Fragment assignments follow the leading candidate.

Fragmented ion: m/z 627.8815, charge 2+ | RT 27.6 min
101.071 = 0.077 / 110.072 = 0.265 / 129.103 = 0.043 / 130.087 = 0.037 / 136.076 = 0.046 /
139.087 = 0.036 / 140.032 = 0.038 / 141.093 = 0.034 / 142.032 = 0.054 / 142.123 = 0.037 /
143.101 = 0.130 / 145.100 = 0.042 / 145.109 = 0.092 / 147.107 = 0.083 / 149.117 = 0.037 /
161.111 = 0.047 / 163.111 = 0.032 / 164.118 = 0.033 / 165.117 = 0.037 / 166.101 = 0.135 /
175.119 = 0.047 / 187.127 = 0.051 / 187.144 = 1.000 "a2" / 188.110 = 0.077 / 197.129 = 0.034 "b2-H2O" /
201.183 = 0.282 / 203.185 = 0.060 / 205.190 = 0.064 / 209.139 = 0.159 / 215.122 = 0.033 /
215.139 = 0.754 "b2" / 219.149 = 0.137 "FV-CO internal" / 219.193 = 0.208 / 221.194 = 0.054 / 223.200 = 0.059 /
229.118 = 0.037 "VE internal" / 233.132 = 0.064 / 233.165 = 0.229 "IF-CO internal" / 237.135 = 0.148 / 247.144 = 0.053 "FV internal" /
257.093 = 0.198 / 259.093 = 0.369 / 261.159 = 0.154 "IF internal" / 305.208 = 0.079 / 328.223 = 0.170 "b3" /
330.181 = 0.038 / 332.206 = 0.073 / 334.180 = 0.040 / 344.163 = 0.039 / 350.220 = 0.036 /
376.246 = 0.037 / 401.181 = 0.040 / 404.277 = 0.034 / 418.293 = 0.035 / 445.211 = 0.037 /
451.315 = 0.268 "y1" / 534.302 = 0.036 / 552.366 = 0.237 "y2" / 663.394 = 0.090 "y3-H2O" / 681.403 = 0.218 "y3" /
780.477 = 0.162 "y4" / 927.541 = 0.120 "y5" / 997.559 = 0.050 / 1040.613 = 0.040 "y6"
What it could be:
1) TIIFVETK[iTRAQ8plex] [0.99]
PTMs: an iTRAQ 8-plex tag on K8 | Molecular formula: C52[13C]7H99N12[15N]O16 | Theoretical neutral mass: 1253.7538 Da | Error: -4.3 ppm | Intensity explained: 49% | Bond coverage: 6 of 7 | Measured neutral mass: 1253.748 Da | Order taken from the database: T1-I2

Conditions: Proteins were cut into peptides with trypsin. What were the spectra measured on? Q Exactive.